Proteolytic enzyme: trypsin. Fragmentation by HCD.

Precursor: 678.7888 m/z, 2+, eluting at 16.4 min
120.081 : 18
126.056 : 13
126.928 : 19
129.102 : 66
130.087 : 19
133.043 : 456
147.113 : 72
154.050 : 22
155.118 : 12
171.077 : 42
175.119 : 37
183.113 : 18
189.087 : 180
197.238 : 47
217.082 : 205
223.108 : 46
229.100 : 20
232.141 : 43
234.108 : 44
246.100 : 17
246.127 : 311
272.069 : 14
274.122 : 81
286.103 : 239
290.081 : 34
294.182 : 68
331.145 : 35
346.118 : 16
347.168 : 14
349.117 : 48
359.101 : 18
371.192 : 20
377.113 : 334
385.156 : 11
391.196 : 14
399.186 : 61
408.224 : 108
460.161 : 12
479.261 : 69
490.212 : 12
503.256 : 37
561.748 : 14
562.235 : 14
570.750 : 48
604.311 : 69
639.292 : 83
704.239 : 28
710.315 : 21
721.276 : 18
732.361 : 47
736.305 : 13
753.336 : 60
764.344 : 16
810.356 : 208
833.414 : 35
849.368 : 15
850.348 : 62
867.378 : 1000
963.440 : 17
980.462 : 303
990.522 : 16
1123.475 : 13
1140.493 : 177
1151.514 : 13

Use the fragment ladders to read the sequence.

Neutral mass 1355.563 Da (precursor m/z 678.7888, 2+).

y series from the C-terminal end, starting value H2O + H+ (19.018):
y1 147.113: +128.095 = K
y2 294.182: +147.069 = F
y3 408.224: +114.042 = N
y4 479.261: +71.037 = A
y5 639.292: +160.031 = C(+57.02)
y6 753.336: +114.044 = N
y7 810.356: +57.020 = G
y8 867.378: +57.022 = G
y9 980.462: +113.084 = L/I
y10 1140.493: +160.031 = C(+57.02)
Subtracting the last y ion from MH+: 216.08 = maybe D + T, or E + S; order not shown

Reading from the N-terminal end, the b series starts at a proton (1.007):
b2 217.082: +216.075 = maybe D + T, or E + S; order not shown
b3 377.113: +160.031 = C(+57.02)

Putting the steps together: [216.075]C(cam)LGGNC(cam)ANFK. This is not a full sequence. Mass does not tell L from I, so L stands for either.

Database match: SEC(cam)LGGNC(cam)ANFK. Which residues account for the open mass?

Gap 216.075 -> SE (216.075)
The peptide's calculated mass is 1355.560 Da.

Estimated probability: 99%
Fragment assignments: 120.081 = imm F; 129.102 = y1-H2O; 130.087 = y1-NH3; 133.043 = imm C(cam); 147.113 = y1; 189.087 = a2; 217.082 = b2; 246.127 = internal-C(cam)L-CO; 272.069 = internal-EC(cam)-H2O; 274.122 = internal-C(cam)L; 290.081 = internal-EC(cam); 294.182 = y2; 331.145 = internal-C(cam)LG; 346.118 = internal-NC(cam)A; 349.117 = a3; 359.101 = b3-H2O; 377.113 = b3; 391.196 = y3-NH3; 408.224 = y3; 460.161 = internal-NC(cam)AN; 479.261 = y4; 562.235 = y10-NH3++; 570.750 = y10++; 639.292 = y5; 736.305 = y6-NH3; 753.336 = y6; 810.356 = y7; 850.348 = y8-NH3; 867.378 = y8; 963.440 = y9-NH3; 980.462 = y9; 1123.475 = y10-NH3; 1140.493 = y10